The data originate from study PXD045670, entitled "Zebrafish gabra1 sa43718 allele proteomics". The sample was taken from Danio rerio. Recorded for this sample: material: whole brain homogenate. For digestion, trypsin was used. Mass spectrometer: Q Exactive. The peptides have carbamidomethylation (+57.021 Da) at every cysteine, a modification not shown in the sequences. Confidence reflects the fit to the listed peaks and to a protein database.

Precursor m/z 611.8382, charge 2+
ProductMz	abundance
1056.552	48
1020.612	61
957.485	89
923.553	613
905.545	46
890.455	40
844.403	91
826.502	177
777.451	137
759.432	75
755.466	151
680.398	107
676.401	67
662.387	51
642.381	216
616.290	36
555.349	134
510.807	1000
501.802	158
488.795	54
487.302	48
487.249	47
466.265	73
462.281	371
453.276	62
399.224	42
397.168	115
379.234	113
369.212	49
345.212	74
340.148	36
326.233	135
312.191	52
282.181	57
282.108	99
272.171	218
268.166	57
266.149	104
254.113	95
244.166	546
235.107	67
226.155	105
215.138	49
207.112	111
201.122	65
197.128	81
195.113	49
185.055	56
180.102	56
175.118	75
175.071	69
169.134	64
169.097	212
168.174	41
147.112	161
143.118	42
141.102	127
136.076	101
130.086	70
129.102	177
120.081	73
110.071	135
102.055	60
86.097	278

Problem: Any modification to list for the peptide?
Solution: None to report.

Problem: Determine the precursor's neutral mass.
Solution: (m/z − 1.00728) × 2 = 1221.662 Da.

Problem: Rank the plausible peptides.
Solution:
1. DSPPAISPLTPK: 99%

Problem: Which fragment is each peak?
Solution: 86.097 (imm. L/I) | 129.102 (y1-H2O) | 130.086 (y1-NH3) | 147.112 (y1) | 175.071 (a2) | 185.055 (b2-H2O) | 195.113 (int. PP) | 197.128 (int. LT-H2O) | 201.122 (int. IS) | 215.138 (int. LT) | 226.155 (y2-H2O) | 244.166 (y2) | 266.149 (int. PPA) | 282.108 (b3-H2O) | 282.181 (int. PAI) | 312.191 (int. PLT) | 345.212 (y3) | 369.212 (int. PAIS) | 379.234 (int. PPAI) | 397.168 (b4) | 399.224 (int. SPLT) | 453.276 (y9-H2O 2+) | 462.281 (y9 2+) | 466.265 (int. PPAIS) | 501.802 (y10-H2O 2+) | 510.807 (y10 2+) | 555.349 (y5) | 642.381 (y6) | 755.466 (y7) | 826.502 (y8) | 905.545 (y9-H2O) | 923.553 (y9) | 1020.612 (y10)
Further peaks fit a co-eluting peptide: APVLDIEGPEGK (2+, m/z 612.83): 169.097 (b2) | 268.166 (b3) | 487.249 (y5) | 616.290 (y6) | 844.403 (y8) | 957.485 (y9) | 1056.552 (y10)